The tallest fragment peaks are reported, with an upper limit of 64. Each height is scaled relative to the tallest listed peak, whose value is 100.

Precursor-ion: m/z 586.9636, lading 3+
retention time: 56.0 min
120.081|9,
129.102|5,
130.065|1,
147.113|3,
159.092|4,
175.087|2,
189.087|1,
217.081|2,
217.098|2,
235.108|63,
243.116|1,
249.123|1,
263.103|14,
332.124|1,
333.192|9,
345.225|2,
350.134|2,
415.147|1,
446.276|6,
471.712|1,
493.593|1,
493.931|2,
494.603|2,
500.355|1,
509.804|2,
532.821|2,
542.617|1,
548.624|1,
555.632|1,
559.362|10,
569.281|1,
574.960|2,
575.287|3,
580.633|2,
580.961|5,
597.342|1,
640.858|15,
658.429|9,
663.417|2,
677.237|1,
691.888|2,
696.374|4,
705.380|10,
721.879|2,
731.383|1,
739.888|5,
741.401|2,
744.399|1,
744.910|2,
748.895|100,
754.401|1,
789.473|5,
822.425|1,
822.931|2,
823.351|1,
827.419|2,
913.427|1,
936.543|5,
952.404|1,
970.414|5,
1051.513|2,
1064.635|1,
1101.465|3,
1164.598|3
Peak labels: y1 = 147.113 | y2 = 333.192 | y3 = 446.276 | y4 = 559.362 | y5 = 658.429 | y6 = 789.473 | y7 = 936.543 | y8 = 1064.635 | y8^2 = 532.821 | y9^2 = 597.342 | y10^2 = 640.858 | y11^2 = 705.380 | y12^2 = 748.895 | y13^2 = 822.425 | y13^3 = 548.624 | b2 = 263.103 | b3 = 350.134 | b7 = 823.351 | b8 = 970.414 | b9 = 1101.465 | y1-18 = 129.102 | y11-18^2 = 696.374 | y12-18^2 = 739.888 | b3-18 = 332.124 | b6-18 = 677.237 | b8-18 = 952.404 | a2 = 235.108 | parent-18^3 = 580.961 | internal SE-28 = 189.087 | internal SE = 217.081 | immonium F = 120.081 | immonium W = 159.092 | y13^2 13C = 822.931
Hits:
* DFSESEKFMVLLWK (confidence 0.99)
Mods: none
Intensity explained: 86%
Neutral mass: 1757.869 Da
Order taken from the database: none

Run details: Sample conditions: run type: standard. Fragmentation: HCD. Origin: chemical peptide synthesis.